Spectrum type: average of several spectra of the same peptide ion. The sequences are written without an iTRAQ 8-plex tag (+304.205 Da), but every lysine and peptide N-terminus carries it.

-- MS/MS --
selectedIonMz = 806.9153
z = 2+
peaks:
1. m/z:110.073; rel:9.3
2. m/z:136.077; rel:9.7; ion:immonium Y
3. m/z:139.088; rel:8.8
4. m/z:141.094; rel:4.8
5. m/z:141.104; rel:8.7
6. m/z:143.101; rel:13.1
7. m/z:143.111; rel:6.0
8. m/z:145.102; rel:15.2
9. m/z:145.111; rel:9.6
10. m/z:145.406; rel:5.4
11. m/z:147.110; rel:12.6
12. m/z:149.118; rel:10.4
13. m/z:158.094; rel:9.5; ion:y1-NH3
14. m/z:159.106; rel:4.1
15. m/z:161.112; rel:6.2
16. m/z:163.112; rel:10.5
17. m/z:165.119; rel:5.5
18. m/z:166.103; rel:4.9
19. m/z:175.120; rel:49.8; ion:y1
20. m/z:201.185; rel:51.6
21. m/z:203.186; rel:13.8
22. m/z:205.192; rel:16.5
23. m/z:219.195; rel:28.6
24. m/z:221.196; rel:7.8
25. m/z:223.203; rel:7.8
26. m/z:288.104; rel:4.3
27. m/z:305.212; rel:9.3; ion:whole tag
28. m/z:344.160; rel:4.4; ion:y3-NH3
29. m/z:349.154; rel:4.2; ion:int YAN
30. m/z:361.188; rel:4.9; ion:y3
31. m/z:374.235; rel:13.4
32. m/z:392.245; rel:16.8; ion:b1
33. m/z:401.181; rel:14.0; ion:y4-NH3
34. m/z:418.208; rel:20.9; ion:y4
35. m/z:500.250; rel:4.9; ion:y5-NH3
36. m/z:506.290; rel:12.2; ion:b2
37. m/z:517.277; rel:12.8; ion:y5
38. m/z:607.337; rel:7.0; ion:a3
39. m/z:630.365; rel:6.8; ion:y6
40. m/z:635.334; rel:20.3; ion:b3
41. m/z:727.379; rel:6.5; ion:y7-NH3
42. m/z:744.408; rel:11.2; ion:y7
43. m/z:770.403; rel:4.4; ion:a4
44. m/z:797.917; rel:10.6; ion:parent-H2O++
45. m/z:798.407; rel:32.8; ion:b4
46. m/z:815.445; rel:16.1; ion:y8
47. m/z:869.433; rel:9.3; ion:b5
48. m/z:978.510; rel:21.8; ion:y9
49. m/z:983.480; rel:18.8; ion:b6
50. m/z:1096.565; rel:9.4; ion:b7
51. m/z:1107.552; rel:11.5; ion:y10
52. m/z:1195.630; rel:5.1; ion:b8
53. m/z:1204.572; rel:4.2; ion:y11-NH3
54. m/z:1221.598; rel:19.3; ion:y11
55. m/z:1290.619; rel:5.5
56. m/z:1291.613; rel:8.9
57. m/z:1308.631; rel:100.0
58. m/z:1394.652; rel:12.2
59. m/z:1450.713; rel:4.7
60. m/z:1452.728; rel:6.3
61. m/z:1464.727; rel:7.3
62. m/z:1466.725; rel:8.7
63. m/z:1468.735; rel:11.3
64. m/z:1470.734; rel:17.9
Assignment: SNEYANLVGGER
Posterior probability: 99%
PTMs: only the fixed ones
Elemental formula: C61[13C]7H109N20[15N]O24
Calculated monoisotopic mass: 1611.8160 Da
Bond coverage: 10 of 11
From protein: Phosphoenolpyruvate synthase (ppsA, P23538)
Protein positions: 584-595

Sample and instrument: The sample comes from Escherichia coli. Note that fragmentation was by HCD.